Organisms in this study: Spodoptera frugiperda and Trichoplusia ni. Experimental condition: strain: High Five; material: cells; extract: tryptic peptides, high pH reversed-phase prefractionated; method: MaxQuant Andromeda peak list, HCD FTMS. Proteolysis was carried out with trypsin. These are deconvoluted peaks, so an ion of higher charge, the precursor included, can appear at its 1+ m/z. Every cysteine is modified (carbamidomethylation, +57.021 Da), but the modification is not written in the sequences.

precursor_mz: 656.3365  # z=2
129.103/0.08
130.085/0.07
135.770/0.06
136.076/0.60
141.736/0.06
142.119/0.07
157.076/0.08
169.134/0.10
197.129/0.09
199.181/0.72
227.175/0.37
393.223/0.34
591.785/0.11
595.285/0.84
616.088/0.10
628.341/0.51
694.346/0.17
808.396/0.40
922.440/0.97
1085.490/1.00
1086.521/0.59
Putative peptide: LLYNNVSN(+0.98)FAR
Confidence in the match: secure
PTMs: deamidation on N8
Chemical formula: C59H90N16O18
Precursor error: -2.6 ppm
Share of listed intensity explained: 74%
Backbone bonds with an ion: 6 of 10
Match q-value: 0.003
Measured neutral mass: 1310.658 Da
Order not shown by the fragments: S7-N8, F9-R11
Peak identities: 136.076 immonium Y | 199.181 a2 | 227.175 b2 | 393.223 y3 | 595.285 y5 | 694.346 y6 | 808.396 y7 | 922.440 y8 | 1085.490 y9